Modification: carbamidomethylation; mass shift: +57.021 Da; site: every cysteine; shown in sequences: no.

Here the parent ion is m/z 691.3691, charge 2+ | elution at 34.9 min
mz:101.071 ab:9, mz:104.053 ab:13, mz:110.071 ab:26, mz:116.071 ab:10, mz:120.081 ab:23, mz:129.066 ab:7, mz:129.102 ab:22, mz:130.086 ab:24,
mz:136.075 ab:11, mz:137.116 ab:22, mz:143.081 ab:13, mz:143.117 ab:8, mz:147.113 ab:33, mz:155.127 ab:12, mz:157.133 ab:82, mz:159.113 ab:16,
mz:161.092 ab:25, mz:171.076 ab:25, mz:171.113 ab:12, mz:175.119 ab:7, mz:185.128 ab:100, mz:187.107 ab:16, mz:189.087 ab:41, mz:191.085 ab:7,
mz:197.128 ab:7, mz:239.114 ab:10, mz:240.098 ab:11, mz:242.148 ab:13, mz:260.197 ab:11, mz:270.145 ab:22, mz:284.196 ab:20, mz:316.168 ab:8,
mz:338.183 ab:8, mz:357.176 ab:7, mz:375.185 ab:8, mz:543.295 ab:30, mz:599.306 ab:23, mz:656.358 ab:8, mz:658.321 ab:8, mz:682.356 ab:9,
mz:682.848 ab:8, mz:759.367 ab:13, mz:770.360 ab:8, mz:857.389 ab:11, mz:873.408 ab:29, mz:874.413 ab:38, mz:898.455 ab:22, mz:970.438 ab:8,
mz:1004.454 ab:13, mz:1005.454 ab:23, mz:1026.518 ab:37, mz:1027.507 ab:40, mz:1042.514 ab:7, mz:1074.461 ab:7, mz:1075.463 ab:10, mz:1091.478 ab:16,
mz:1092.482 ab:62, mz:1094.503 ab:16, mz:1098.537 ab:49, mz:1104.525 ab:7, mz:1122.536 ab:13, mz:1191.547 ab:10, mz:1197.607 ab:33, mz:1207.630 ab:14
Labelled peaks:
m/z 185.13: b2
m/z 157.13: a2
m/z 1098.54: y10
m/z 1027.51: y9
m/z 1197.61: y11
m/z 147.11: y1
m/z 130.09: y1-NH3
m/z 599.31: y11^2+
m/z 129.10: y1-H2O
m/z 284.20: b3
m/z 1122.54: b11
m/z 260.20: y2
m/z 682.36: precursor-H2O^2+
m/z 682.85: precursor-NH3^2+
m/z 1104.53: b11-H2O
Peptide: AIVAESLNNTSIK + a sodium ion in place of a proton (+21.982 Da) (site open) 0.40 or something unlisted 0.60
Measured neutral mass: 1380.724 Da

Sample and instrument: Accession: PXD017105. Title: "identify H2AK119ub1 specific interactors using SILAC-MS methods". The sample is from Homo sapiens. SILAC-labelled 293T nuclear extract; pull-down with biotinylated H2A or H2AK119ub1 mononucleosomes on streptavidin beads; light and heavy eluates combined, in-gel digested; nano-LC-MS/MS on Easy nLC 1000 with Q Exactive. Recorded for this sample: strain: HEK293T; material: nuclear extract pull-down; extract: mononucleosome pull-down, in-gel digest; bait: H2AK119ub1 mononucleosome and unmodified H2A mononucleosome mixed. Enzymatic digestion was performed using trypsin. Mass spectrometer Q Exactive, fragmentation HCD.